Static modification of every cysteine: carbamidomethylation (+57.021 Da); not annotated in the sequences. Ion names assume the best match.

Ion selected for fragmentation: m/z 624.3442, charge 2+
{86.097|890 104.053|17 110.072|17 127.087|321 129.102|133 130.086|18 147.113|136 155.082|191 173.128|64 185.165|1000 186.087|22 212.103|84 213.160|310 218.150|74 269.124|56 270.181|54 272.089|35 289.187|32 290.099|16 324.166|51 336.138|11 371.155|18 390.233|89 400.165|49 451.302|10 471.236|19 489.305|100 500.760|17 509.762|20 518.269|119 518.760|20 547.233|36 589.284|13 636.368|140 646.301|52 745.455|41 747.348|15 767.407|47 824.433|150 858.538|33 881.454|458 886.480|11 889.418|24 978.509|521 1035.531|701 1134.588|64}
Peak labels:
mz,ion
185.17,a2
86.10,imm. L/I
1035.53,y11
978.51,y10
881.45,y9
127.09,GP-CO internal
213.16,b2
155.08,GP internal
824.43,y8
636.37,y6
147.11,y1
129.10,y1-H2O
518.27,y11^2+
489.31,y5
390.23,y4
212.10,GPG internal
218.15,y2
1134.59,y12
269.12,GPGG internal
270.18,b3
767.41,y7
289.19,y3
509.76,y11-NH3^2+
130.09,y1-NH3
104.05,imm. M
336.14,GMF internal
Best hit: IVGPGGMFVTAAK, 0.99
Elemental formula: C57H94N14O15S
Calculated mass: 1246.6744 Da
Bond coverage: 12 of 12
Species: Nitrososphaera viennensis
Precursor neutral mass: 1246.674 Da
Order taken from the database: none

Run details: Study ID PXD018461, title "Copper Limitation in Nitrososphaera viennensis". The sample analysed here came from Nitrososphaera viennensis EN76. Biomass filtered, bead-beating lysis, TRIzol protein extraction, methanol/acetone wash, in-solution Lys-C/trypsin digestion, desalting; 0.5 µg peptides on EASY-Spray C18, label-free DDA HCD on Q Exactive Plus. Enzyme: trypsin. Spectra were acquired on Q Exactive Plus. Fragment peaks have been charge-reduced to 1+ wherever their charge could be determined.